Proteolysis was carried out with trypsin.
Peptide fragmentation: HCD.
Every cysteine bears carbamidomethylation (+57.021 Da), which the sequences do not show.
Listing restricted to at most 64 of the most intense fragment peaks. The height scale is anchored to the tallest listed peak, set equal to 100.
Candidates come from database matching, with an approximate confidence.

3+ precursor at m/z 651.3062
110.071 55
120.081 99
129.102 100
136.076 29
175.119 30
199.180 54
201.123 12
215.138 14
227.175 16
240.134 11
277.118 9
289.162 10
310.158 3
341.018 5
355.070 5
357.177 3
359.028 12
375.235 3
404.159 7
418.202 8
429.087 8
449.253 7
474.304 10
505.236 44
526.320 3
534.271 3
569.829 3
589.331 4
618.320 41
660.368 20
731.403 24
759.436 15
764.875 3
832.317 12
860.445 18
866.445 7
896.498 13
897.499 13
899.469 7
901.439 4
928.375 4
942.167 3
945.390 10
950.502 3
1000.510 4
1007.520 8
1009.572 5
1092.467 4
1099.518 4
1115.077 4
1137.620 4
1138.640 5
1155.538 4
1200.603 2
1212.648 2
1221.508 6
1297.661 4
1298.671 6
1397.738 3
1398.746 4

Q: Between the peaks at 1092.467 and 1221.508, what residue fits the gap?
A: Subtraction gives 129.041, which matches the residue mass of glutamate (E) (129.043).

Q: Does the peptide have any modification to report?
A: Yes, it has oxidation on M4.

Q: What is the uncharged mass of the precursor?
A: Using (m/z − 1.00728) × 3, the mass is 1950.897 Da.

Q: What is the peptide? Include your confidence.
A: AANM[Oxidation]PDSELFELISENR - 99%

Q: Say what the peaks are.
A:
120.081: imm F
505.236: y4
618.320: y5
175.119: y1
731.403: y6
860.445: y7
832.317: b8
289.162: y2
945.390: b9
1007.520: y8
418.202: y3
404.159: b4
1221.508: b11
1092.467: b10
928.375: b9-NH3

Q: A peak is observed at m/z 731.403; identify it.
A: That's y6 at m/z 731.403, in other words the last 6 residues (LISENR), charge 1+.